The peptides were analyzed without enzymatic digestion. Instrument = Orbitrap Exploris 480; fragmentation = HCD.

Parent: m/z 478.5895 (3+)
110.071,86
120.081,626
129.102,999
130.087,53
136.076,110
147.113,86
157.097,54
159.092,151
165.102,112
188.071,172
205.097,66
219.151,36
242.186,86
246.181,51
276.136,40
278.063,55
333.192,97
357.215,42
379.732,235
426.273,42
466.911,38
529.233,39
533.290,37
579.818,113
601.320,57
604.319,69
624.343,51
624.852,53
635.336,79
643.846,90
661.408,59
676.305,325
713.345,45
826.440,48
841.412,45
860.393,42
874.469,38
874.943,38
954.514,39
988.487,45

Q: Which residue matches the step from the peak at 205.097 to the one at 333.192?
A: The distance between the peaks is 128.095, which fits the residue mass of lysine (K), 128.095.

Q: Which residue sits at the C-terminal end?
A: It is tryptophan (W).

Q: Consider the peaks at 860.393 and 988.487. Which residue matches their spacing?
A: The interval measures 128.094 and matches lysine (K), residue mass 128.095.

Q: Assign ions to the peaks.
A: 205.097 y1 +W | 333.192 y2 +K | 661.408 y5 +SKI | 379.732 y6 2+ +P | 579.818 y9 2+ +ERD | 643.846 y10 2+ +Q | 276.136 b2 +FQ | 676.305 b5 +ERD | 860.393 b7 +PS | 988.487 b8 +K | 635.336 y10-NH3 2+ | 242.186 internal KI | 426.273 internal PSKI | 120.081 immonium F | 159.092 immonium W

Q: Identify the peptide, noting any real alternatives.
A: FQERDPSKIKW (0.99)